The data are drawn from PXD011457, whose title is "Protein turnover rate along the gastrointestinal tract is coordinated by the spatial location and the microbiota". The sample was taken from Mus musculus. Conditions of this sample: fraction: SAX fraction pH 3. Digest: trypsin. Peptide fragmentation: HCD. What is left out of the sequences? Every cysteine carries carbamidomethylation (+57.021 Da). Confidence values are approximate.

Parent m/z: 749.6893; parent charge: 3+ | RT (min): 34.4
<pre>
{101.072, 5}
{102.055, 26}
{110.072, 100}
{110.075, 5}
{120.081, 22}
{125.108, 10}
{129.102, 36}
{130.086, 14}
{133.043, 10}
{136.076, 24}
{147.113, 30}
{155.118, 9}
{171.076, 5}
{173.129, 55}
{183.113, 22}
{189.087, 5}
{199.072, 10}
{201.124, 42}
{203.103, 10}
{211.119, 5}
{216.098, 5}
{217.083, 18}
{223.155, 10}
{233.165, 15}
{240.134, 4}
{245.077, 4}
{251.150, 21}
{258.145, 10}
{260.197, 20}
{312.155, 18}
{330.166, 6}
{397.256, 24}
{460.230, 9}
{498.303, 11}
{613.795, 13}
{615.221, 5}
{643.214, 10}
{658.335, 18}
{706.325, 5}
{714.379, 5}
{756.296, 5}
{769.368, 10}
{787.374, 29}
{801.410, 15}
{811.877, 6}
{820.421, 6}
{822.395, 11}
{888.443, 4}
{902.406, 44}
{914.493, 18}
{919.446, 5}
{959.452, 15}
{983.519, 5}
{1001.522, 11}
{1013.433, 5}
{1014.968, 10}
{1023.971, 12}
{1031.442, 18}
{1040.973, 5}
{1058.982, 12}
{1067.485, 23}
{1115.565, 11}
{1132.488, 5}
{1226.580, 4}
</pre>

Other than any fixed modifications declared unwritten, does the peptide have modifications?
No, none.

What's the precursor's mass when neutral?
Evaluating 3 × (m/z − 1.00728) gives 2246.046 Da.

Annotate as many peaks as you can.
immonium E 102.06, immonium H 110.07, y1-H2O 129.10, y1-NH3 130.09, immonium C(cam) 133.04, y1 147.11, a2 173.13, b2-H2O 183.11, SE-CO internal 189.09, SE-H2O internal 199.07, b2 201.12, NT internal 216.10, SE internal 217.08, HL-CO internal 223.16, ED internal 245.08, HL internal 251.15, y2 260.20, b3-H2O 312.16, b3 330.17, y3 397.26, y4 498.30, y5 658.34, b6 714.38, y6-H2O 769.37, y6 787.37, b7 801.41, y7 902.41, b8 914.49, y16^2+ 959.45, b9-H2O 983.52, b9 1001.52, y8-H2O 1013.43, y17-H2O^2+ 1014.97, y17^2+ 1023.97, y8 1031.44, y18-NH3^2+ 1058.98, y18^2+ 1067.49, b10 1115.57, y9 1132.49

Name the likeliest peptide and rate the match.
1. LSEVERSLSNTEDECTHLK (99%)

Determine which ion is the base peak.
What appears at m/z 110.072 is immonium H, namely the immonium ion of histidine.

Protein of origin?
Sarcolemmal membrane-associated protein (Slmap, Q3URD3), residues 272 to 290.